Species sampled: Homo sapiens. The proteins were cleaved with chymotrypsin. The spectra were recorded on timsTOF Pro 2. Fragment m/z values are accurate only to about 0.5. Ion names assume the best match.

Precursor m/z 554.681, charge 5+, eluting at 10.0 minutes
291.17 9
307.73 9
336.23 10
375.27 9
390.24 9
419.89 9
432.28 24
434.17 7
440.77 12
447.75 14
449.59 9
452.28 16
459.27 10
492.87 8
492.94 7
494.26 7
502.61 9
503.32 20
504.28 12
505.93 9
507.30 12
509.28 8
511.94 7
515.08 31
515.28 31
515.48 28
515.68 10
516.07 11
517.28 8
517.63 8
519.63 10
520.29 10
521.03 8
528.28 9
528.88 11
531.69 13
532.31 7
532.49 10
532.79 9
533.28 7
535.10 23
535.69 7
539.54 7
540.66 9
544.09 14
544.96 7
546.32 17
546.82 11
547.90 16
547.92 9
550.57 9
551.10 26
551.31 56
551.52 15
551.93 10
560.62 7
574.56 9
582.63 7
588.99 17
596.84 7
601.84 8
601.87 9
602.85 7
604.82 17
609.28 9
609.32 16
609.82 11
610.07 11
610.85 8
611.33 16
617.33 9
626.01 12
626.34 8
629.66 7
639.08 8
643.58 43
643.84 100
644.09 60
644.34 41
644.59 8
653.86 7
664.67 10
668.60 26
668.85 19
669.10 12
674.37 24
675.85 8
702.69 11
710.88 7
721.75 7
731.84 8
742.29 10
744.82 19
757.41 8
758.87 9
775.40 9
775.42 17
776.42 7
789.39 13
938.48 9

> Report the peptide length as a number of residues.
Peptide length = 27 residues.

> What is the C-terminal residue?
L/I, that is, leucine or isoleucine.

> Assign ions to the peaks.
y(3) at 375.27, y(4) at 432.28, y(5) at 503.32, y(6) at 617.33, y(7) at 674.37, y(16)++ at 789.39, y(19)++ at 938.48, b(3) at 336.23, b(11)++ at 596.84, b(13)++ at 653.86, b(14)++ at 710.88, y(8)-H2O at 757.41, y(8) or b(15)++ at 775.40, p-H2O^5 at 551.31

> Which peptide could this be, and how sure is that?
VVHEKADDLGKGGNEESTKTGNAGSRL - 99%

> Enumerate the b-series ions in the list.
b3, b11, b13 and b14.

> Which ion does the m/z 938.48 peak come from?
m/z 938.48 is identified as y(19)++, representing the last 19 residues (LGKGGNEESTKTGNAGSRL), charge 2+.